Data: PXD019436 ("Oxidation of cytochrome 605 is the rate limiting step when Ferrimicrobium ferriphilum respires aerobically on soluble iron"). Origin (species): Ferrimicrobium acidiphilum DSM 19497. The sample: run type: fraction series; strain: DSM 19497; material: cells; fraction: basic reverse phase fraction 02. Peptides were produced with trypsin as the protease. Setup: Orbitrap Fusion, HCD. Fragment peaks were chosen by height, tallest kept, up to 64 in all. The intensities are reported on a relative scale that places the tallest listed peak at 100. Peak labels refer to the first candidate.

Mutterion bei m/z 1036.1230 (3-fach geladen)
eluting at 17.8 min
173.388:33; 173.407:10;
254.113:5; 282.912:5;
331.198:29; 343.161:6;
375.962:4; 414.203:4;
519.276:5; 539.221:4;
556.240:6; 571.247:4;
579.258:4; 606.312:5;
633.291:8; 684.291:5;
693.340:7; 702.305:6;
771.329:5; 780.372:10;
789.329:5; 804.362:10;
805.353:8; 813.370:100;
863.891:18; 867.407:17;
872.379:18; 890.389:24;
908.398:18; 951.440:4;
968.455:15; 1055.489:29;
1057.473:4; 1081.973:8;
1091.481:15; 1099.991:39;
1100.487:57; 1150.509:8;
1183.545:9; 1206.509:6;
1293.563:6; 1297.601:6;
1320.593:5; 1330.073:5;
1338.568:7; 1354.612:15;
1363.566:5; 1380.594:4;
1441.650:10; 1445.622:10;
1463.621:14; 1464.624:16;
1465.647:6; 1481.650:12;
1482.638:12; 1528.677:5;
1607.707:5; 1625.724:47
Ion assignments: y17²⁺ 813.370; y23²⁺ iso1 1100.487; y17 1625.724; y23²⁺ 1099.991; y11 1055.489; y3 331.198; b11-H2O 890.389; b11 908.398; y18²⁺ 863.891; y9 867.407; b17-NH3 1464.624; y23-NH3²⁺ 1091.481; y14 1354.612; y10 968.455; b17-H2O 1463.621; b17 1481.650; y8 780.372; y15 1441.650; y17-H2O²⁺ 804.362; y12 1183.545; b8 633.291; y24²⁺ 1150.509; y7 693.340; y13 1297.601; b15 1293.563; b9-H2O 702.305; b4-H2O 343.161; y16 1528.677; y17-H2O 1607.707; y5 519.276; y6 606.312; b10-H2O 789.329; b16-NH3 1363.566; y10-NH3 951.440; b16 1380.594; b5-H2O 414.203; int PSSGNQ 571.247
Proposed peptides:
  TSTAAGGSSSTPSNSSTPSSGNQSTSSSSSTPSK	firm, 99%
Formula: C118H196N38O60
Mass error: +0.6 ppm
Intensity explained: 78%
Bond coverage: 19 of 33
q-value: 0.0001
Protein: Cytoskeleton protein RodZ-like C-terminal domain-containing protein (FEAC_01420, A0A0D8FY56)
Protein positions: 281-314
Taxon: Ferrimicrobium acidiphilum
Precursor neutral mass: 3105.347 Da
Residues whose order the peaks leave open: T1-S8, P12-S15, S30-T31, P32-K34